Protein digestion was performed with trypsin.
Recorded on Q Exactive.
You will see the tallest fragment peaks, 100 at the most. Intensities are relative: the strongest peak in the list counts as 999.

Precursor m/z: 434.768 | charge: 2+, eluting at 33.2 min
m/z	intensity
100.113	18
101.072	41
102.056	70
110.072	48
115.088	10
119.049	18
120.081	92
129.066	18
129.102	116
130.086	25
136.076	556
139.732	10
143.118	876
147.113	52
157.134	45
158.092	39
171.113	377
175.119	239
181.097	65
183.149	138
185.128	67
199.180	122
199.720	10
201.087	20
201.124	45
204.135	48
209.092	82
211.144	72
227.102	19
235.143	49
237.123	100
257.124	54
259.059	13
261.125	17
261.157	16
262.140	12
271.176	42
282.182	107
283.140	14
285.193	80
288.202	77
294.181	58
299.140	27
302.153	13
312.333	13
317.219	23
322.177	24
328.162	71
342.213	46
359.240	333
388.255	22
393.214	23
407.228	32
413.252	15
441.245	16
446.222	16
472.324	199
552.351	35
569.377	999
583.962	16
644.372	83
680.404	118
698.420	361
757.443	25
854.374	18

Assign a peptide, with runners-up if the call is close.
AVEPIAIR [0.99]

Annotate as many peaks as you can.
175.119 y1 +R, 288.202 y2 +I, 359.240 y3 +A, 472.324 y4 +I, 569.377 y5 +P, 285.193 y5++, 698.420 y6 +E, 171.113 b2 +AV, 158.092 y1-NH3, 271.176 y2-NH3, 342.213 y3-NH3, 552.351 y5-NH3, 680.404 y6-H2O, 143.118 a2, 157.134 internal IA-CO, 183.149 internal PI-CO, 185.128 internal IA, 209.092 internal EP-H2O, 211.144 internal PI, 227.102 internal EP, 282.182 internal PIA, 102.056 imm E

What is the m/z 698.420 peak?
Ion y6 is the peak at m/z 698.420: the last 6 residues (EPIAIR), charge 1+.